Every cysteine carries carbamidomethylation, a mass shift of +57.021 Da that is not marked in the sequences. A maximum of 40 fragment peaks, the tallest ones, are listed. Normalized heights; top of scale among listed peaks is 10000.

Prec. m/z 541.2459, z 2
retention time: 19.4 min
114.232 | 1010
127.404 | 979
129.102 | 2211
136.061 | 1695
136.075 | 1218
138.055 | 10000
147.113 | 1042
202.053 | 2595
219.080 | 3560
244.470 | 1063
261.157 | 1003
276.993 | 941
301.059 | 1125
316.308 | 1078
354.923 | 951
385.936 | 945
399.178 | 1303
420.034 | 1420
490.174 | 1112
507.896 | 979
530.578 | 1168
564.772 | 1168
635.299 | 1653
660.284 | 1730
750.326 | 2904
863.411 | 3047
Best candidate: AM(+15.99)IDSTDANK
Match confidence: firm
Molecular formula: C42H72N12O19S | Share of listed intensity explained: 32% | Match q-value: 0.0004 | Organism: Entamoeba histolytica | Measured neutral mass: 1080.477 Da | Stretches of unproven order: A1-M2, S5-A8
Peak annotations: y1-H2O at 129.102 | y1 at 147.113 | b2 at 219.080 | y2 at 261.157 | y6 at 635.299 | y7 at 750.326 | y8 at 863.411

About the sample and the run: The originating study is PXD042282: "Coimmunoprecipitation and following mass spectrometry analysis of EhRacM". The sample analysed here came from Entamoeba histolytica HM-1:IMSS. The sample: strain: HM-1:IMSS; material: trophozoites; genotype: empty vector (pEhEx-HA mock); treatment: DSP crosslinking; medium: BIS medium; extract: anti-HA co-immunoprecipitation eluate. The peptides result from digestion with trypsin. The instrument in this experiment was Orbitrap Fusion Lumos.